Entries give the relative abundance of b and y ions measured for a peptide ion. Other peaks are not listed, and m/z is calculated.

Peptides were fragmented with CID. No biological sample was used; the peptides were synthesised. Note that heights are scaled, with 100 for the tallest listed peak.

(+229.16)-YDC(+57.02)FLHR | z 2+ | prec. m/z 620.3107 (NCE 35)
175.119(5%) <y1+>
312.178(5%) <y2+>
366.684(1%) <y5++>
393.234(8%) <b1+>
425.262(4%) <y3+>
508.260(100%) <b2+>
533.255(17%) <b6++>
572.330(6%) <y4+>
668.291(4%) <b3+>
732.361(81%) <y5+>
815.360(12%) <b4+>
847.388(13%) <y6+>
928.444(41%) <b5+>
1065.503(43%) <b6+>

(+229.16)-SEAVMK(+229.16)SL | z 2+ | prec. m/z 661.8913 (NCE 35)
317.202(12%) <b1+>
446.245(43%) <b2+>
517.282(35%) <b3+>
552.828(100%) <b6++>
576.392(25%) <y3+>
596.344(52%) <b7++>
616.350(40%) <b4+>
707.432(44%) <y4+>
747.391(22%) <b5+>
806.501(26%) <y5+>
877.538(50%) <y6+>
1006.580(19%) <y7+>

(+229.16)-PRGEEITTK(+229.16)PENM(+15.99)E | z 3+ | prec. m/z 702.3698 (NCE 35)
335.198(2%) <b4++>
399.719(7%) <b5++>
409.139(2%) <y3+>
456.261(2%) <b6++>
506.785(4%) <b7++>
557.309(2%) <b8++>
635.234(23%) <y5+>
654.339(6%) <y9++>
669.388(4%) <b4+>
735.938(100%) <b9++>
798.431(2%) <b5+>
848.985(12%) <b11++>
906.007(10%) <b12++>
911.515(3%) <b6+>
979.524(1%) <b13++>
992.492(2%) <y6+>
1012.562(2%) <b7+>
1093.540(1%) <y7+>
1113.610(1%) <b8+>

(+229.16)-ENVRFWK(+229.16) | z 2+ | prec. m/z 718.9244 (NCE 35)
359.213(22%) <b1+>
364.716(4%) <b4++>
376.276(52%) <y1+>
433.266(4%) <y4++>
438.250(4%) <b5++>
473.256(23%) <b2+>
482.800(10%) <y5++>
531.290(25%) <b6++>
539.822(100%) <y6++>
562.355(33%) <y2+>
572.324(21%) <b3+>
709.423(95%) <y3+>
728.425(16%) <b4+>
865.525(10%) <y4+>
875.494(13%) <b5+>
964.593(10%) <y5+>
1061.573(39%) <b6+>
1078.636(28%) <y6+>

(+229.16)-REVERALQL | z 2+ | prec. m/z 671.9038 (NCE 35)
260.160(5%) <y2+>
372.216(8%) <b4++>
373.245(2%) <y3+>
386.271(50%) <b1+>
444.282(1%) <y4+>
450.267(58%) <b5++>
485.785(16%) <b6++>
515.314(44%) <b2+>
542.327(49%) <b7++>
600.383(100%) <y5+>
729.425(9%) <y6+>
743.425(95%) <b4+>
828.494(52%) <y7+>
899.526(5%) <b5+>
957.536(77%) <y8+>
1083.647(3%) <b7+>

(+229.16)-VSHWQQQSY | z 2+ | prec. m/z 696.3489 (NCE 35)
269.113(3%) <y2+>
329.239(3%) <b1+>
370.208(1%) <b4++>
397.172(3%) <y3+>
416.271(4%) <b2+>
434.237(11%) <b5++>
498.267(34%) <b6++>
525.230(7%) <y4+>
532.233(2%) <y8++>
553.330(33%) <b3+>
562.296(100%) <b7++>
605.812(54%) <b8++>
653.289(5%) <y5+>
739.409(20%) <b4+>
839.368(10%) <y6+>
867.467(38%) <b5+>
976.427(2%) <y7+>
995.526(22%) <b6+>
1063.459(3%) <y8+>
1123.585(1%) <b7+>

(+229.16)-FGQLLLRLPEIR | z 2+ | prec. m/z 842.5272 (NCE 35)
288.203(100%) <y2+>
377.239(8%) <b1+>
434.260(5%) <b2+>
514.298(30%) <y4+>
529.340(8%) <b7++>
562.319(22%) <b3+>
585.882(11%) <b8++>
627.382(24%) <y5+>
634.408(3%) <b9++>
654.411(8%) <y11++>
675.403(19%) <b4+>
698.929(51%) <b10++>
755.471(27%) <b11++>
783.484(8%) <y6+>
788.487(27%) <b5+>

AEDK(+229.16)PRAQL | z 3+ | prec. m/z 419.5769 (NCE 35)
132.102(5%) <y1+>
201.087(21%) <b2+>
260.160(1%) <y2+>
292.679(18%) <y5++>
316.114(10%) <b3+>
331.198(3%) <y3+>
337.190(92%) <b4++>
385.716(6%) <b5++>
463.766(11%) <b6++>
471.308(16%) <y6++>
487.299(3%) <y4+>
499.285(7%) <b7++>
528.822(100%) <y7++>
563.314(96%) <b8++>
584.352(80%) <y5+>
593.343(6%) <y8++>
673.372(7%) <b4+>

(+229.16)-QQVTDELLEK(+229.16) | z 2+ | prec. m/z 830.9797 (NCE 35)
358.229(26%) <b1+>
376.276(41%) <y1+>
486.287(36%) <b2+>
488.282(2%) <y6++>
505.318(28%) <y2+>
585.356(27%) <b3+>
618.402(23%) <y3+>
686.403(12%) <b4+>
731.486(29%) <y4+>
801.430(100%) <b5+>
860.529(77%) <y5+>
930.473(28%) <b6+>
975.556(16%) <y6+>
1043.557(23%) <b7+>
1076.604(45%) <y7+>
1156.641(22%) <b8+>
1175.672(23%) <y8+>
1285.684(34%) <b9+>
1303.731(24%) <y9+>

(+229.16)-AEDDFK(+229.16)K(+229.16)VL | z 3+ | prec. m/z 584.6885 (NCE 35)
301.207(2%) <b1+>
430.250(4%) <b2+>
473.347(3%) <y4++>
545.277(25%) <b3+>
546.881(100%) <y5++>
588.428(2%) <y3+>
604.394(25%) <y6++>
660.304(49%) <b4+>
661.908(5%) <y7++>
726.429(6%) <y8++>

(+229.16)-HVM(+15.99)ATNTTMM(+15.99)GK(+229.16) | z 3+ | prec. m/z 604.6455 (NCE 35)
290.670(13%) <y3++>
307.170(4%) <b3++>
342.689(4%) <b4++>
356.190(30%) <y4++>
376.276(16%) <y1+>
393.212(5%) <b5++>
406.714(17%) <y5++>
433.297(76%) <y2+>
450.234(13%) <b6++>
457.238(11%) <y6++>
466.298(4%) <b2+>
500.758(25%) <b7++>
514.259(8%) <y7++>
551.282(28%) <b8++>
564.783(8%) <y8++>
580.333(100%) <y3+>
613.333(1%) <b3+>
616.802(14%) <b9++>
684.370(5%) <b4+>
690.320(79%) <b10++>
711.373(51%) <y4+>
718.830(9%) <b11++>
723.354(4%) <y11++>
785.418(9%) <b5+>
812.421(16%) <y5+>
899.461(11%) <b6+>
913.468(4%) <y6+>
1000.508(11%) <b7+>
1027.511(3%) <y7+>
1101.556(9%) <b8+>
1232.596(3%) <b9+>

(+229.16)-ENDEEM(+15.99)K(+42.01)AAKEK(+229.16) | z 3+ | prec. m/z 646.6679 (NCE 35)
317.210(9%) <y3++>
352.729(14%) <y4++>
359.213(5%) <b1+>
376.276(54%) <y1+>
388.247(13%) <y5++>
473.256(18%) <b2+>
505.318(100%) <y2+>
546.818(30%) <y7++>
582.258(27%) <b7++>
588.283(45%) <b3+>
611.339(22%) <y8++>
617.777(12%) <b8++>
633.413(60%) <y3+>
653.295(2%) <b9++>
675.860(33%) <y9++>
704.450(65%) <y4+>
717.325(23%) <b4+>
733.374(5%) <y10++>
775.488(30%) <y5+>
781.864(19%) <b11++>
790.395(9%) <y11++>
846.368(36%) <b5+>
945.593(6%) <y6+>
993.403(16%) <b6+>
1092.628(9%) <y7+>
1163.509(4%) <b7+>
1234.546(7%) <b8+>
1305.583(10%) <b9+>

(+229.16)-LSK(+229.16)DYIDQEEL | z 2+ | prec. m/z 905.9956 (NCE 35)
343.254(2%) <b1+>
430.286(1%) <b2+>
533.321(6%) <b5++>
589.863(7%) <b6++>
633.273(1%) <y5+>
647.376(100%) <b7++>
711.406(17%) <b8++>
746.357(2%) <y6+>
775.927(43%) <b9++>
787.544(3%) <b3+>
840.448(62%) <b10++>
1065.635(3%) <b5+>
1178.719(5%) <b6+>
1293.745(9%) <b7+>
1421.804(1%) <b8+>
1468.737(2%) <y10+>